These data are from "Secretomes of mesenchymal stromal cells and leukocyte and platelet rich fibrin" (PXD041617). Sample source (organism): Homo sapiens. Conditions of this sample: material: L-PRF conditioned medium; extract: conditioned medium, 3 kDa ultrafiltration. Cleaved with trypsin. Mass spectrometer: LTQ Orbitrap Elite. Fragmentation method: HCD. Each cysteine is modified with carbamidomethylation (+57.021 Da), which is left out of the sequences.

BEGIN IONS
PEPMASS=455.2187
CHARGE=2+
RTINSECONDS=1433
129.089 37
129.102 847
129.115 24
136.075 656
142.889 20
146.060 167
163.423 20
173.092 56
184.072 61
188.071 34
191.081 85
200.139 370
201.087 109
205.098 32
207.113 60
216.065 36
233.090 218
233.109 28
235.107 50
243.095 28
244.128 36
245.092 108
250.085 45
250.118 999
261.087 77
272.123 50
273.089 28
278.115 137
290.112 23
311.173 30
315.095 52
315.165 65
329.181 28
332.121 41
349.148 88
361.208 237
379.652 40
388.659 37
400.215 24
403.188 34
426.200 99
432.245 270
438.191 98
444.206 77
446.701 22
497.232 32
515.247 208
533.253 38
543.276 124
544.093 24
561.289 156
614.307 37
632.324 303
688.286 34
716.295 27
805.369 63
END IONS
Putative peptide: NYAEAKDV - confident
Monoisotopic mass: 908.4240 Da | Precursor error: -1.2 ppm | Bonds covered: 5 of 7 | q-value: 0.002 | Measured neutral mass: 908.423 Da | Specificity: one end was not made by the enzyme | Order taken from the database: N1-Y2, D7-V8
Explained peaks: 136.075 [Y immonium], 173.092 [int AE-CO], 200.139 [int AK], 201.087 [int AE], 207.113 [int YA-CO], 233.109 [y2], 235.107 [int YA], 244.128 [int KD], 250.118 [a2], 261.087 [b2-NH3], 272.123 [int AEA], 278.115 [b2], 311.173 [int EAK-H2O], 315.165 [int AKD], 329.181 [int EAK], 332.121 [b3-NH3], 349.148 [b3], 361.208 [y3], 432.245 [y4], 444.206 [int EAKD], 446.701 [precursor-NH3^2+], 543.276 [y5-H2O], 561.289 [y5], 614.307 [y6-H2O], 632.324 [y6]